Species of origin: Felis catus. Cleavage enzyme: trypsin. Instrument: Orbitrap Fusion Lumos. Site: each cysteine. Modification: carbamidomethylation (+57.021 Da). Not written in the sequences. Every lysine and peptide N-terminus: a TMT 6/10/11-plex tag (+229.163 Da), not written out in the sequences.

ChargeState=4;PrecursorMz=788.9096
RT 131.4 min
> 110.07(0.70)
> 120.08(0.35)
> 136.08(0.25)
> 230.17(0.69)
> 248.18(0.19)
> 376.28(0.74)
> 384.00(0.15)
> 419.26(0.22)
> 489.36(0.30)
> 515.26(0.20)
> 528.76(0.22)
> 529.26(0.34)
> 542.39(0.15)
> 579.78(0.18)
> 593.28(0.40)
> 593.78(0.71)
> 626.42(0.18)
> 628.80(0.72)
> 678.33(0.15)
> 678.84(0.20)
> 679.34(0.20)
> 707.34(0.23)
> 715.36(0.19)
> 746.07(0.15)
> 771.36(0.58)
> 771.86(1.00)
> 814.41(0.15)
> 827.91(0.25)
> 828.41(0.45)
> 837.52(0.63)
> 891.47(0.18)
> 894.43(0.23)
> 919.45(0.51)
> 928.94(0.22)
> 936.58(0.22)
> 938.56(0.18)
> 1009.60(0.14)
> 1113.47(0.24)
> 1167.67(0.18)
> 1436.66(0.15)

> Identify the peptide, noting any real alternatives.
NGANEGFHEAVGEIMSLSAATPNHLK
Probability: 99%

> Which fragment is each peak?
110.07 -> imm(H), 120.08 -> imm(F), 230.17 -> cleaved tag, 376.28 -> y1, 419.26 -> y5^2+, 489.36 -> y2, 528.76 -> b8^2+, 593.28 -> b9^2+, 626.42 -> y3, 628.80 -> b10^2+, 678.33 -> b11^2+, 678.84 -> b11^2+ isotope, 679.34 -> b11^2+ 2nd isotope, 715.36 -> b5, 771.36 -> b13^2+, 771.86 -> b13^2+ isotope, 827.91 -> b14^2+, 828.41 -> b14^2+ isotope, 837.52 -> y5, 919.45 -> b7, 938.56 -> y6, 1009.60 -> y7, 1167.67 -> y9

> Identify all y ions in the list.
y1, y2, y3, y5, y6, y7 and y9.